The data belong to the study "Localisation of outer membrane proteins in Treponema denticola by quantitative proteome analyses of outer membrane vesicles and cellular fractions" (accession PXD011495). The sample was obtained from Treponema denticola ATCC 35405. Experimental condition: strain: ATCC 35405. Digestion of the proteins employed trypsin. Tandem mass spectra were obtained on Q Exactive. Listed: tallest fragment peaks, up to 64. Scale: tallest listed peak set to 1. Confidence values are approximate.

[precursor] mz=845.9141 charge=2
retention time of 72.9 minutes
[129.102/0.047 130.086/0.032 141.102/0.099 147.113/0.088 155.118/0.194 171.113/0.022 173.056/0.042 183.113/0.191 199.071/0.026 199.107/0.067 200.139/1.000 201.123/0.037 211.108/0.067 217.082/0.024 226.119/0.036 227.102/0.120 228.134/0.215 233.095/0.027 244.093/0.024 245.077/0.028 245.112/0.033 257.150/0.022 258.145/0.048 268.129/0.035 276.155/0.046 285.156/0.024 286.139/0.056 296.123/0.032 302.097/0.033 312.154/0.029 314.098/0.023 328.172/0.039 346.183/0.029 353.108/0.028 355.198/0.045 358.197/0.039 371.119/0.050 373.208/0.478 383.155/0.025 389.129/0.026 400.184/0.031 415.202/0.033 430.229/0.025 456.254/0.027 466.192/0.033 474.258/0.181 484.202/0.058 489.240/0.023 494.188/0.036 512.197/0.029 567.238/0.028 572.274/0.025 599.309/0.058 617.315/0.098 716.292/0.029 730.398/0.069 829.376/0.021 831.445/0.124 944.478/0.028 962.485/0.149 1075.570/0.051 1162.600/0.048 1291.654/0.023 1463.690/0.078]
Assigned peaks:
  147.113 y(1)
  276.155 y(2)
  373.208 y(3)
  474.258 y(4)
  617.315 y(5)
  730.398 y(6)
  831.445 y(7)
  962.485 y(8)
  1075.570 y(9)
  1162.600 y(10)
  1291.654 y(11)
  1463.690 y(13)
  228.134 b(2)
  285.156 b(3)
  400.184 b(4)
  129.102 y(1)-H2O
  130.086 y(1)-NH3
  258.145 y(2)-H2O
  355.198 y(3)-H2O
  599.309 y(5)-H2O
  944.478 y(8)-H2O
  211.108 b(2)-NH3
  268.129 b(3)-NH3
  383.155 b(4)-NH3
  512.197 b(5)-NH3
  200.139 a(2)
  171.113 internal-IG
  173.056 internal-GD
  183.113 internal-SI-H2O
  199.071 internal-ES-H2O
  199.107 internal-TP
  201.123 internal-SI
  217.082 internal-ES
  227.102 internal-PE
  233.095 internal-MT
  245.077 internal-DE
  245.112 internal-E(me)T
  257.150 internal-IE(me)
  286.139 internal-IGD
  302.097 internal-GDE
  358.197 internal-TIE(me)
  389.129 internal-GDES
  489.240 internal-MTIE(me)
Top candidate: NIGDESIMTIE(me)TPEK (very likely)
Molecular formula: C71H119N17O28S
Precursor mass error: +0.3 ppm
Explained intensity: 81%
Bond coverage: 13 of 14
Protein: Flagellin (TDE_1004, Q73NZ6)
Location: 181-195
Precursor neutral mass: 1689.814 Da